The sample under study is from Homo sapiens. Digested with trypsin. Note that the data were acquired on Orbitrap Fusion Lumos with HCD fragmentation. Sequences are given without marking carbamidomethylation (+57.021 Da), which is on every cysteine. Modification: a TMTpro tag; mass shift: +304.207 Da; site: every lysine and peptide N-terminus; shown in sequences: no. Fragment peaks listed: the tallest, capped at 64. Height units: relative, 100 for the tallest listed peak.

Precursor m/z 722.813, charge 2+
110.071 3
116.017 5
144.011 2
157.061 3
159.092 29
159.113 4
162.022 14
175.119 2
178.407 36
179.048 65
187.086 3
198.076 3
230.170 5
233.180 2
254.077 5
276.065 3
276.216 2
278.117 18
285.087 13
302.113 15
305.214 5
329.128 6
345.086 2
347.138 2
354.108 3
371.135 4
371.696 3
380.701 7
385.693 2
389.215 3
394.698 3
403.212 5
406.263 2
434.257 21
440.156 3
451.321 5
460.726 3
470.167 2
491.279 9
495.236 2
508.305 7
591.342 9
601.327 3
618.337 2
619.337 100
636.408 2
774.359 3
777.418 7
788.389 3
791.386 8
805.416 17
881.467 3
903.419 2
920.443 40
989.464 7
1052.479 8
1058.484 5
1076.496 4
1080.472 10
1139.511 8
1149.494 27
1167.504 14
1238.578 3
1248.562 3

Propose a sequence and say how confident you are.
EGQWDCSVC [0.99]

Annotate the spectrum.
619.34 = b3; 179.05 = y1; 920.44 = b5; 159.09 = imm(W); 1149.49 = b7-H2O; 434.26 = b1; 278.12 = y2; 805.42 = b4; 302.11 = int. WD; 1167.50 = b7; 1080.47 = b6; 491.28 = b2; 591.34 = a3; 1139.51 = a7; 1052.48 = a6; 777.42 = a4; 305.21 = cleaved tag; 1248.56 = b8-H2O; 788.39 = b4-NH3; 601.33 = b3-H2O; 276.07 = int. DC; 406.26 = a1; 903.42 = b5-NH3; 347.14 = y3-H2O

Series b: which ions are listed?
b1, b2, b3, b4, b5, b6 and b7.